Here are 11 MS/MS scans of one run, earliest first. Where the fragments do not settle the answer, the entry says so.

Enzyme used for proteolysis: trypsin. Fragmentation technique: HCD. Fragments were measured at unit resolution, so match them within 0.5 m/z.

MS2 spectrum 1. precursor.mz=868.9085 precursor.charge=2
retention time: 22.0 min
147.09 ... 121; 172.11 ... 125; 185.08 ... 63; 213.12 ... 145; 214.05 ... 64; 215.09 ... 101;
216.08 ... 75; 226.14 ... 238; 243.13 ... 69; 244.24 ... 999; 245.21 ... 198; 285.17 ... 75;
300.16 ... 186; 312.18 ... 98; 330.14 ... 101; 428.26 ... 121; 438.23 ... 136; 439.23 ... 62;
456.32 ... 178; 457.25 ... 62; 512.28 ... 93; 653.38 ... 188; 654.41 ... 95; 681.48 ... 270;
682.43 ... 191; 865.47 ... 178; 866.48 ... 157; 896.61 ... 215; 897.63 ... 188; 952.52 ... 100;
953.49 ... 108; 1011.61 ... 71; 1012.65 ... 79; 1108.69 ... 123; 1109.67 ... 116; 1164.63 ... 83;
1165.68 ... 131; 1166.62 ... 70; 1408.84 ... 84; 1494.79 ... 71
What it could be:
1) GGGASPDSPN[Deamidated]SKPQPDPK, medium
2) GGGASPDSPNSKPQ[Deamidated]PDPK, very low
These differ only in where the modification sits.
Annotation (first sequence): y1 at 147.09 | b3 at 172.11 | a4 at 215.09 | y2-H2O or b4-NH3 at 226.14 | b4 at 243.13 | y2 at 244.24 | b5-H2O at 312.18 | b5 at 330.14 | y4-H2O at 438.23 | y4 at 456.32 | y4 M+1 at 457.25 | y6 at 681.48 | y8 at 896.61 | y9 at 1011.61 | y10 at 1108.69 | y14 at 1494.79

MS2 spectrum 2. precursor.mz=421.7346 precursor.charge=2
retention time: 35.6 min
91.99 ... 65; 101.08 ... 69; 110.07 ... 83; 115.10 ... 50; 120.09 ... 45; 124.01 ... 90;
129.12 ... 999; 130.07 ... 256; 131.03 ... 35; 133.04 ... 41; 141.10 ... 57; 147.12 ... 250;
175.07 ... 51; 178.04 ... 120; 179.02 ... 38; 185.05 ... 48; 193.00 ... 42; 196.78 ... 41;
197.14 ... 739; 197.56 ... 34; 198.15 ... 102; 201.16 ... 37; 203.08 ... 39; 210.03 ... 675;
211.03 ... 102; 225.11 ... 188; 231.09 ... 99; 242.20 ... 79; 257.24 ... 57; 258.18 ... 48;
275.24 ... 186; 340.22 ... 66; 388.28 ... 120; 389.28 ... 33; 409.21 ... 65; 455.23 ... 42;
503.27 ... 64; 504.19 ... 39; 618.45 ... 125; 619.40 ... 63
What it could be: none found

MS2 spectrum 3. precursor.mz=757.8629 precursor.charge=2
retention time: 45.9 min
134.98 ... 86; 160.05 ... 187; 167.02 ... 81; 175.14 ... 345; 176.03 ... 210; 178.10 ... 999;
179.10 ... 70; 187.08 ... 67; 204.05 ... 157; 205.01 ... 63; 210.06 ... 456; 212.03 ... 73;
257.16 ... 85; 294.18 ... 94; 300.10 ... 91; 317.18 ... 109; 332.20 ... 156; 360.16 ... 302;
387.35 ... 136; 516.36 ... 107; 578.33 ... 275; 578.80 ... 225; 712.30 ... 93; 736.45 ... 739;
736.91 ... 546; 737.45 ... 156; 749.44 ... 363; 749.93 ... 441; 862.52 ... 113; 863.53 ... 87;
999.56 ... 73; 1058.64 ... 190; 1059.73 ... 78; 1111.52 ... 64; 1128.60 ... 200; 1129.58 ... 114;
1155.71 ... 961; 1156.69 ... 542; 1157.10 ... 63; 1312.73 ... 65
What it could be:
1) [Carbamyl]-C[Carbamidomethyl]RPPVGC[Carbamidomethyl]EELVR, fairly high
Order not shown by the fragments: P4-V5, G6-E8, L10-V11
Annotation: y1 at 175.14 | b1 at 204.05 | y2-NH3 at 257.16 | a2 at 332.20 | b2 at 360.16 | y3 at 387.35 | y4 at 516.36 | y10++ at 578.33 | y7 at 862.52 | b8 at 999.56 | y9 at 1058.64 | y9 M+1 at 1059.73 | b9-NH3 at 1111.52 | b9 at 1128.60 | b9 M+1 at 1129.58 | y10 at 1155.71 | y10 M+1 at 1156.69 | a11 at 1312.73

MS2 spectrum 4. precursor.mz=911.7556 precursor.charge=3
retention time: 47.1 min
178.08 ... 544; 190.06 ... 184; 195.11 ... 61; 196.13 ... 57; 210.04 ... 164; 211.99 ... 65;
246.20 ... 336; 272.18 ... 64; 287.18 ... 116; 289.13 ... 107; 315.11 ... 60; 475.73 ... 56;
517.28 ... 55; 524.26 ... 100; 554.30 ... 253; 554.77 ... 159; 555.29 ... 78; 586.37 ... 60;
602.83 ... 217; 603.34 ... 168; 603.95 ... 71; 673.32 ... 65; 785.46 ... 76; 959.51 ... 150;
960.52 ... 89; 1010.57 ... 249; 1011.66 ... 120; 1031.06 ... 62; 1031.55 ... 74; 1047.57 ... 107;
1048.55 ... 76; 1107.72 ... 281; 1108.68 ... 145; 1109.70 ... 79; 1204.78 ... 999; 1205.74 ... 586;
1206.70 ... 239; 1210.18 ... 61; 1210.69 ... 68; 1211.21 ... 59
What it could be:
1) [Carbamidomethyl]-C[Carbamidomethyl]PPC[Carbamidomethyl]TPESLAAC[Carbamidomethyl]KPPPGAAAGPAGDAR, very low
Annotation: a1 at 190.06 | y2 at 246.20 | a2 at 287.18 | b2 at 315.11 | y13++ at 554.77 | y6 at 586.37 | y14++ at 602.83 | b5 at 673.32 | y9 at 785.46 | y12 at 1010.57 | y12 M+1 at 1011.66 | y22++ at 1031.06 | y13 at 1107.72 | y13 M+1 at 1108.68 | y14 at 1204.78 | y14 M+1 at 1205.74 | y25++ at 1210.18

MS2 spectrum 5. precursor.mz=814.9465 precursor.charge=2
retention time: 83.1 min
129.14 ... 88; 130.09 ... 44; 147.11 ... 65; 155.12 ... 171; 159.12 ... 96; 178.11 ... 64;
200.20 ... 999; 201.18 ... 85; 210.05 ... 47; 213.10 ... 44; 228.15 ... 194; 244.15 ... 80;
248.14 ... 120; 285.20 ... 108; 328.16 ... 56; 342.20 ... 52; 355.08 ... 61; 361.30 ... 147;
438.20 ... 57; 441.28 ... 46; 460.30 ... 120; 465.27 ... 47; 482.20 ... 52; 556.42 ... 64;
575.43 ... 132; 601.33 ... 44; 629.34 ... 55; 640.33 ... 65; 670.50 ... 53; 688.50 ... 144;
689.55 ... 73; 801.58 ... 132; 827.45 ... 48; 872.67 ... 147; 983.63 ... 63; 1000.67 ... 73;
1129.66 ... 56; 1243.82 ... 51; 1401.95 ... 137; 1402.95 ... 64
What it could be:
1) [Carbamidomethyl]-GIGTNEQAIIDVLTK, medium
Annotation: y1-H2O at 129.14 | y1 at 147.11 | a2 at 200.20 | b2-H2O at 210.05 | b2 at 228.15 | y2 at 248.14 | b3 at 285.20 | y3 at 361.30 | y4 at 460.30 | b5-H2O at 482.20 | y10-H2O++ at 556.42 | y5 at 575.43 | a6 at 601.33 | b6 at 629.34 | y6-H2O at 670.50 | y6 at 688.50 | y6 M+1 at 689.55 | y7 at 801.58 | y8 at 872.67 | y9-NH3 at 983.63 | y9 at 1000.67 | y10 at 1129.66 | y11 at 1243.82 | y13 at 1401.95 | y13 M+1 at 1402.95

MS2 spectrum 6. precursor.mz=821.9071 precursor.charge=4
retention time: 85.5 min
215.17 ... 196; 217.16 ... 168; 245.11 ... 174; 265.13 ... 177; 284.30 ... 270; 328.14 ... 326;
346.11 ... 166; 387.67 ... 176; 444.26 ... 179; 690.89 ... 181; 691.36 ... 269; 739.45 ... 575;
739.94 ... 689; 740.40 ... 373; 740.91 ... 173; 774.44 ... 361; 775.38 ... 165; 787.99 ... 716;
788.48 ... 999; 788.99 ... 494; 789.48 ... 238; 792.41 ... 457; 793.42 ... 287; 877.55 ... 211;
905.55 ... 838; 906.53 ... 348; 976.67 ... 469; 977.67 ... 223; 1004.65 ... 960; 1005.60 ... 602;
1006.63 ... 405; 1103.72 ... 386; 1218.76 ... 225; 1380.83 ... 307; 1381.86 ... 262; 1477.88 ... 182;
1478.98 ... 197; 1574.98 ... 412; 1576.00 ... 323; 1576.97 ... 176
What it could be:
1) [Carbamidomethyl]-RPC[Carbamidomethyl]FSSLVVDETYVPPPFSDDKFIFHK, very low
Annotation: y2 at 284.30 | y11++ at 690.89 | y12++ at 739.45 | b6-H2O at 774.44 | b6-H2O M+1 at 775.38 | y13++ at 787.99 | b6 at 792.41 | b6 M+1 at 793.42 | a7 at 877.55 | b7 at 905.55 | b7 M+1 at 906.53 | a8 at 976.67 | b8 at 1004.65 | b8 M+1 at 1005.60 | b9 at 1103.72 | b10 at 1218.76 | y11 at 1380.83 | y11 M+1 at 1381.86 | y12 at 1477.88 | y25-H2O++ at 1478.98 | y13 at 1574.98 | y13 M+1 at 1576.00

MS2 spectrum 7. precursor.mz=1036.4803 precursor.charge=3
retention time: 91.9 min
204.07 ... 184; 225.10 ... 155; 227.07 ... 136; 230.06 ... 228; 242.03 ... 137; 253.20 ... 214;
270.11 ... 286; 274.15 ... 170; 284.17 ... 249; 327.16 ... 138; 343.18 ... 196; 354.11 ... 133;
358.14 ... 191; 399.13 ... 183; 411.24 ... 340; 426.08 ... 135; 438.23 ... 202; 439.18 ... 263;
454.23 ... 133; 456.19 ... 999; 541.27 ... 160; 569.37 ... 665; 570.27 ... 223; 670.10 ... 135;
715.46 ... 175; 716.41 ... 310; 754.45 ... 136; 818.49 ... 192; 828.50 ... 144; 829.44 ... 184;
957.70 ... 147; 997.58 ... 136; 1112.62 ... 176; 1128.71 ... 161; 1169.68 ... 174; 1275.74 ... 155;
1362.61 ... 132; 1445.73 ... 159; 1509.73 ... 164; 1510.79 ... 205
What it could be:
1) [Carbamidomethyl]-DPEGLFLQDNIVAEFSVDENGHM[Oxidation]SATAK, low
Annotation: b2 at 270.11 | b3 at 399.13 | b4-H2O at 438.23 | b4 at 456.19 | a5 or y15-H2O+++ at 541.27 | b5 at 569.37 | b5 M+1 at 570.27 | b6 at 716.41 | y8 at 818.49 | b7 at 829.44 | b17-H2O++ or b8 at 957.70 | y12 at 1275.74 | y13 at 1362.61 | b26++ at 1445.73 | y14 at 1509.73

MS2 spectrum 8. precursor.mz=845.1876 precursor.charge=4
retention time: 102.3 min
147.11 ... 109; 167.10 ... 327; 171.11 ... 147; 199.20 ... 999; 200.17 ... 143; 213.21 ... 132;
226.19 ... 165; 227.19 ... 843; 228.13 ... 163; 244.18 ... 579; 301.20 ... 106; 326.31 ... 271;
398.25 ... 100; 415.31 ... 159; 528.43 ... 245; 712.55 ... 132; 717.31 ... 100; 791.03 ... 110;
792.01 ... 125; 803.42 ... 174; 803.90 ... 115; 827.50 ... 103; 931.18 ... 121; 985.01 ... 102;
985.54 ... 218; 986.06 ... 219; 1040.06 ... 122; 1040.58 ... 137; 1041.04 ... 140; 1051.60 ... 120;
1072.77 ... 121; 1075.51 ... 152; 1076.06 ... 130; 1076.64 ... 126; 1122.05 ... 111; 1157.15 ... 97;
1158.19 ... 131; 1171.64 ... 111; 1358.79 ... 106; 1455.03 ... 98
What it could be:
1) LLVVYPWTQRFFEH[Carbamidomethyl]FGDLSSADAILGNPK, very low
2) LLVVYPWTQRFFE[Carbamidomethyl]HFGDLSSADAILGNPK, very low
3) LLVVYPWTQRFFEHFGD[Carbamidomethyl]LSSADAILGNPK, very low
These differ only in where the modification sits.
Annotation (first sequence): y1 at 147.11 | a2 at 199.20 | b4++ at 213.21 | y2-H2O at 226.19 | b2 at 227.19 | y2 at 244.18 | b3 at 326.31 | y4-NH3 at 398.25 | y4 at 415.31 | y5 at 528.43 | y7 at 712.55 | y8 at 827.50 | y24+++ at 931.18 | y10 at 985.54 | y27+++ at 1051.60 | y11 or a9 at 1072.77

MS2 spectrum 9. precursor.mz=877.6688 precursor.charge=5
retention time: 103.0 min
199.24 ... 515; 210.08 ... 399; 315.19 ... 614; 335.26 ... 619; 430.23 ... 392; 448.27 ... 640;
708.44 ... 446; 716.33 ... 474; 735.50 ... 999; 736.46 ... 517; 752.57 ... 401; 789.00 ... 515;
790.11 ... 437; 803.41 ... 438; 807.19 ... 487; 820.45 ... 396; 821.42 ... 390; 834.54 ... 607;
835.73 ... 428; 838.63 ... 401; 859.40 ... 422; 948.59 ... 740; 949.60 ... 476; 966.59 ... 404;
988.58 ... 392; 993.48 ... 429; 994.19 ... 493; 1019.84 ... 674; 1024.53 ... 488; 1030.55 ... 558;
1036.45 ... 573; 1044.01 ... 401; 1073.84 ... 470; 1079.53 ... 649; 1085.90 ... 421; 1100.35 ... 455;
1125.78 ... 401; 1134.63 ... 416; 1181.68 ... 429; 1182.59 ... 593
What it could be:
1) LLSH[Carbamidomethyl]SLLVTLAC[Carbamidomethyl]HHPSDFTPAVHASLDKFLANVSTVLTSK, very low
Annotation: a2 at 199.24 | y3 at 335.26 | y4 at 448.27 | b6 at 708.44 | y7 at 735.50 | y7 M+1 at 736.46 | b14++ at 820.45 | y8 at 834.54 | y9 at 948.59 | y9 M+1 at 949.60 | b27+++ at 993.48

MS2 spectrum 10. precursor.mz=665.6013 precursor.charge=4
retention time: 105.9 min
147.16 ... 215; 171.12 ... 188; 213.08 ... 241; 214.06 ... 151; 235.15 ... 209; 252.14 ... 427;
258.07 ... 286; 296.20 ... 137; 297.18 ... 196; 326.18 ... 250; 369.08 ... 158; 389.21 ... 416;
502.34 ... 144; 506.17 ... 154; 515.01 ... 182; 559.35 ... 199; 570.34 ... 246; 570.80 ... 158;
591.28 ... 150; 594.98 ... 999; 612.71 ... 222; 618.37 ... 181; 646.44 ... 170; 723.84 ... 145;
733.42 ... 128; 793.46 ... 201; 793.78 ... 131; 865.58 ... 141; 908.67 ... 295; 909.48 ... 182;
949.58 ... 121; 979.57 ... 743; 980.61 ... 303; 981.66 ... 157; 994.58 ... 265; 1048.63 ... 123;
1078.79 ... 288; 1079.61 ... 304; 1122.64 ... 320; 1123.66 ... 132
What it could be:
1) [Carbamidomethyl]-QKPQITEEQLETVVADFSGLLEK, low
2) QK[Carbamidomethyl]PQITEEQLETVVADFSGLLEK, very low
3) QKPQITE[Carbamidomethyl]EQLETVVADFSGLLEK, very low
These differ only in where the modification sits.
Annotation (first sequence): y1 at 147.16 | y4++ at 252.14 | b2-H2O at 296.20 | b2-NH3 at 297.18 | y3 at 389.21 | y4 at 502.34 | y5 at 559.35 | b9++ at 570.34 | y6 at 646.44 | y7 at 793.46 | b7-NH3 at 865.58 | y9 at 979.57 | y9 M+1 at 980.61 | b8-NH3 at 994.58 | b19++ at 1079.61 | b9-NH3 at 1122.64 | b9-NH3 M+1 at 1123.66

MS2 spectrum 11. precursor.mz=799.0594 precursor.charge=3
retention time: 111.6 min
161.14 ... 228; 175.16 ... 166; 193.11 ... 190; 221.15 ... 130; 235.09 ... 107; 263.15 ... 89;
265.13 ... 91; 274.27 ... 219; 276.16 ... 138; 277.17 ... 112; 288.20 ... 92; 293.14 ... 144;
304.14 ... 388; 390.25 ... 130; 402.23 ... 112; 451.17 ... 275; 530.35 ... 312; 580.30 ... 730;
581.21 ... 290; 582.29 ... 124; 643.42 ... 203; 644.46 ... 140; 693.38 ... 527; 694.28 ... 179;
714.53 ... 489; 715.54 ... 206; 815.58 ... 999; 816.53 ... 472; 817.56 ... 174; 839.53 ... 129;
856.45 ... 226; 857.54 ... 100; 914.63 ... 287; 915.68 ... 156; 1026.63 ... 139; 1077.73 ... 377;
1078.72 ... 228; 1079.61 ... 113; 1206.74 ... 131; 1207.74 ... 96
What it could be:
1) [Carbamidomethyl]-MDFELYLGYEYVTALQNLR, medium
2) M[Carbamidomethyl]DFELYLGYEYVTALQNLR, very low
These differ only in where the modification sits.
Annotation (first sequence): a1 at 161.14 | y1 at 175.16 | a2 at 276.16 | y2 at 288.20 | b2 at 304.14 | y3 at 402.23 | b3 at 451.17 | y4 at 530.35 | b4 at 580.30 | b4 M+1 at 581.21 | y5 at 643.42 | b5 at 693.38 | b5 M+1 at 694.28 | y6 at 714.53 | y6 M+1 at 715.54 | y7 at 815.58 | y7 M+1 at 816.53 | b6 at 856.45 | b6 M+1 at 857.54 | y8 at 914.63 | y8 M+1 at 915.68 | b8 at 1026.63 | y9 at 1077.73 | y9 M+1 at 1078.72 | y10 at 1206.74 | y10 M+1 at 1207.74